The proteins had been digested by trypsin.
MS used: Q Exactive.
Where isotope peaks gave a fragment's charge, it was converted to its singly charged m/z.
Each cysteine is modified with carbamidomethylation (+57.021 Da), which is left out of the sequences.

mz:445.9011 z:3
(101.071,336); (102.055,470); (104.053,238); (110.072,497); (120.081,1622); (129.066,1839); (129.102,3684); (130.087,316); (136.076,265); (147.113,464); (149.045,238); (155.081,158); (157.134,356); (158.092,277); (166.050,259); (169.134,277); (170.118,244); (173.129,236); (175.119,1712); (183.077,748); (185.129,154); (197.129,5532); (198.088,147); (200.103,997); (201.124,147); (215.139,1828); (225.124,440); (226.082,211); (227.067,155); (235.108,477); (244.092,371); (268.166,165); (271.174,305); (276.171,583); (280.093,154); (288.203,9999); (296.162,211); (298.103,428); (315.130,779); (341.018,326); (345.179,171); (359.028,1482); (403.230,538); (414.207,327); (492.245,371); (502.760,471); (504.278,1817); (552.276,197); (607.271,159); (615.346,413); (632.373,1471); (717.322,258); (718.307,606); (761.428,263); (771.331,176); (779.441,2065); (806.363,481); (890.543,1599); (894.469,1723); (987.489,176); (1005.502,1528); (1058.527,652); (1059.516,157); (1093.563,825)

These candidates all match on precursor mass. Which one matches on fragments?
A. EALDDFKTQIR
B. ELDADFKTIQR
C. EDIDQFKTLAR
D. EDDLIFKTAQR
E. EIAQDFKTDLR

Candidate E, EIAQDFKTDLR.

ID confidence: 99%
Identified fragments: 101.071 is imm Q, 102.055 is a1, 120.081 is imm F, 157.134 is IA-CO internal, 158.092 is y1-NH3, 175.119 is y1, 185.129 is IA internal, 200.103 is AQ internal, 215.139 is a2, 225.124 is b2-H2O, 244.092 is QD internal, 271.174 is y2-NH3, 276.171 is FK internal, 288.203 is y2, 296.162 is b3-H2O, 315.130 is AQD internal, 345.179 is KTD internal, 403.230 is y3, 492.245 is DFKT internal, 502.760 is y8-H2O++, 504.278 is y4, 615.346 is y5-NH3, 632.373 is y5, 761.428 is y6-H2O, 779.441 is y6, 894.469 is y7, 1005.502 is y8-NH3, 1093.563 is y9